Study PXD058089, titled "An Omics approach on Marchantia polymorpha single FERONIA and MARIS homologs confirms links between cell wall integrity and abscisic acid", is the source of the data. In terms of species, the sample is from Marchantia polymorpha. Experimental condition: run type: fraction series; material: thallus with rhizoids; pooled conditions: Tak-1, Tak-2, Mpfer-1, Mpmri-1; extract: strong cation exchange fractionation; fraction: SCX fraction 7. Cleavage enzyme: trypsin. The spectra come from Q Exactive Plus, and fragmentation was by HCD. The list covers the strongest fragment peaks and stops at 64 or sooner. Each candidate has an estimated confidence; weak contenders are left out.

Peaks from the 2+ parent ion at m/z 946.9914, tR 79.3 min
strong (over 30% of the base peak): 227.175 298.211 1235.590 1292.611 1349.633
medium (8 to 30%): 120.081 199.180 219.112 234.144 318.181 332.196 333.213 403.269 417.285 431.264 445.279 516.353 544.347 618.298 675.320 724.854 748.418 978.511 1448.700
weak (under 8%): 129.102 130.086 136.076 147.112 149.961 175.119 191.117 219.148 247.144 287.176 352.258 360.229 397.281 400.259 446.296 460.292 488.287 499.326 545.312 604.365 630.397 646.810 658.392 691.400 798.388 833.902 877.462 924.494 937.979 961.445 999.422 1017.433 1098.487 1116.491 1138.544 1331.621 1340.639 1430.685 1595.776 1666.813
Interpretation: ILAFVGGPC[Carbamidomethyl]TEGSGTIVSK
Certainty: very strong
Mods: carbamidomethylation on C9; Precursor error: -1.6 ppm; Matched intensity: 89%; Bond coverage: 16 of 18; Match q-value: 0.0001; Neutral mass: 1891.968 Da; Residues the ladder does not order: G14-T15
Marked peaks: 1349.633: y14, 298.211: b3, 1235.590: y12, 1292.611: y13, 227.175: b2, 1448.700: y15, 431.264: internal-LAFV, 234.144: y2, 445.279: b4, 417.285: a4, 748.418: y8, 332.196: internal-LAF, 199.180: a2, 618.298: y12(2+), 724.854: y15(2+), 219.112: internal-AF, 333.213: y3, 318.181: internal-AFV, 120.081: imm. F, 978.511: y10, 544.347: b5, 516.353: a5, 675.320: y14(2+), 798.388: y16(2+), 1595.776: y16, 877.462: y9, 1666.813: y17, 147.112: y1, 129.102: y1-H2O, 646.810: y13(2+), 604.365: y6, 446.296: y4, 1331.621: y14-H2O, 833.902: y17(2+), 219.148: internal-FV-CO, 247.144: internal-FV, 191.117: internal-AF-CO, 691.400: y7, 937.979: precursor-H2O(2+), 658.392: b7, 130.086: y1-NH3, 630.397: a7, 1138.544: y11, 1430.685: y15-H2O